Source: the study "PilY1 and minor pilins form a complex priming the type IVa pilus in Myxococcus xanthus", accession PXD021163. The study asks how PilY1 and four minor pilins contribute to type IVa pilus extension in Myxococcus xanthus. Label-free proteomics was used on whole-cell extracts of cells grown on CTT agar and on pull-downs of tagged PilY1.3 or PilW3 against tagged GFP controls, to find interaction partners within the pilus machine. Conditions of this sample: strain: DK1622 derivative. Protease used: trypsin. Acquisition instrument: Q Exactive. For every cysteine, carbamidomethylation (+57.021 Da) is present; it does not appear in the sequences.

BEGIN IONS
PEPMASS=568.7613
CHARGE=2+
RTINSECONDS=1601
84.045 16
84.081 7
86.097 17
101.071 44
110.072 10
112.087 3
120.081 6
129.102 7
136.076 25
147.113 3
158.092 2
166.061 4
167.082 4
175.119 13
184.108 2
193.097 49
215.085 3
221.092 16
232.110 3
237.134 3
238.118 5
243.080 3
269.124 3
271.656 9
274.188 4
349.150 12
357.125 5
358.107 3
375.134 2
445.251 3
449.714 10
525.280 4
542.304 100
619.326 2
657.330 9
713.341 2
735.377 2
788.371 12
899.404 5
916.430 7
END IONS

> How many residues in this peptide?
Length: 10 residues.

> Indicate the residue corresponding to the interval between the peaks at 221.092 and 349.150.
Gap 128.058: glutamine (Q), residue mass 128.059.

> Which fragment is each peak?
175.119 y1, 274.188 y2, 445.251 y4, 542.304 y5, 271.656 y5^2+, 657.330 y6, 788.371 y7, 916.430 y8, 221.092 b2, 349.150 b3, 158.092 y1-17, 525.280 y5-17, 899.404 y8-17, 449.714 y8-18^2+, 193.097 a2, 269.124 int PGN, 375.134 int QMD, 84.045 imm Q-17, 101.071 imm Q, 112.087 imm R-17, 136.076 imm Y

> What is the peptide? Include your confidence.
* GYQMDPGNVR, 99%

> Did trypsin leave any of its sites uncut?
Missed sites: 0.